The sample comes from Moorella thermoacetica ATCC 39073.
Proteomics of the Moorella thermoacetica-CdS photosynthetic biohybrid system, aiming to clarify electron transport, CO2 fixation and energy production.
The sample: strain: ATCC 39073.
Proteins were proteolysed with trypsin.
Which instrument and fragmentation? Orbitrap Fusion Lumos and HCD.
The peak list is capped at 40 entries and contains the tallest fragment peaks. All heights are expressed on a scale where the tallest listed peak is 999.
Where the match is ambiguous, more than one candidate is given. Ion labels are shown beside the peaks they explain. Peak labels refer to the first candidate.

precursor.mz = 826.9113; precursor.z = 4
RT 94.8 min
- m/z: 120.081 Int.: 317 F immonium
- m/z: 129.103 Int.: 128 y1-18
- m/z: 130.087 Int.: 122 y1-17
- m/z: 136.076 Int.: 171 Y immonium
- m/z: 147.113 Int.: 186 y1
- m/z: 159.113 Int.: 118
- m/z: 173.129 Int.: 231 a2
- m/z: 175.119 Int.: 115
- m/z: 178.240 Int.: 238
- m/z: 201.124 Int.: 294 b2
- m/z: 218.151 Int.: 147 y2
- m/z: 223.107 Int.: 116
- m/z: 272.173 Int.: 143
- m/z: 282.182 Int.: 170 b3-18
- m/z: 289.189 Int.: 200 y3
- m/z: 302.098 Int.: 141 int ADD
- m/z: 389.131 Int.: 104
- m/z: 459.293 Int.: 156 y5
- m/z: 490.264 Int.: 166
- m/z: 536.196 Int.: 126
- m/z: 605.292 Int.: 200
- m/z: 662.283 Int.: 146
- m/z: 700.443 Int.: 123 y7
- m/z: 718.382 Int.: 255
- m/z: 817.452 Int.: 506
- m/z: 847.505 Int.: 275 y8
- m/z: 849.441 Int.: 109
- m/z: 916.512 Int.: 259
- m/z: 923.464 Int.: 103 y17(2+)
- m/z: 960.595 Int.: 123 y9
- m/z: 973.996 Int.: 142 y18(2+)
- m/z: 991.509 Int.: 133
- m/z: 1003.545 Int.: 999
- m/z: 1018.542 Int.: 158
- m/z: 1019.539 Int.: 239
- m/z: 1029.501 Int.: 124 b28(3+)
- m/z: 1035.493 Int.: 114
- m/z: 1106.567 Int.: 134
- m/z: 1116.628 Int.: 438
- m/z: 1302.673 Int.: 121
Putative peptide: LSVSYVDHNTLQTGFENADDHLFLQGIAAK via the M+1 peak
Estimated confidence: 0.40
Other contenders: LSVSYVDHN(deam)TLQTGFENADDHLFLQGIAAK (prob. 0.35); LSVSYVDHNTLQ(deam)TGFENADDHLFLQGIAAK (prob. 0.10)